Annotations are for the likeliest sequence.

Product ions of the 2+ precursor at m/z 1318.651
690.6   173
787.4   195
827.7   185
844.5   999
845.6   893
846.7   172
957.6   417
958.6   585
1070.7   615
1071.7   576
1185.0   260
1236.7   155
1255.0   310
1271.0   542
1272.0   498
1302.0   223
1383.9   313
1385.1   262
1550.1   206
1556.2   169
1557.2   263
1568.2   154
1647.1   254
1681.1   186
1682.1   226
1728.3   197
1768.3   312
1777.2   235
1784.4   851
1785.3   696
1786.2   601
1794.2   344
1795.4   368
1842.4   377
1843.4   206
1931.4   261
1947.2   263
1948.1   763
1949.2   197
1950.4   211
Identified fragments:
y6	787.4
y7	844.5
y8	957.6
y9	1070.7
y11	1271.0
y12	1383.9
y18	1947.2
b6	690.6
y11 isotope	1272.0
y12 isotope	1385.1
Top hit: YDVQALYGGNGDLSLLLGNQWSPR (very likely)
Intensity explained: 29%
Bonds covered: 7 of 23
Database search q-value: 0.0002
Precursor neutral mass: 2635.287 Da
Order taken from the database: Y1-L6, Y7-D12, S14-L15, N19-R24

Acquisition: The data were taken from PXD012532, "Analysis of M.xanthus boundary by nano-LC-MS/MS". Sample from Myxococcus xanthus DK 1622. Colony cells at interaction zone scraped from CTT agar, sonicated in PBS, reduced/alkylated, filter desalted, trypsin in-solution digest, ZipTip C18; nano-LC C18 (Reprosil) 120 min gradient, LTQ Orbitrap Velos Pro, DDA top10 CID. The sample: strain: DK1622; material: colony cells from interaction zone; medium: CTT agar (1.5%); pairing: wild type with wild type (non-boundary); genotype: wild type. The proteins were cleaved with trypsin. MS/MS on LTQ Orbitrap Velos, fragmentation by CID. MS2 resolution: low (0.5 m/z tolerance).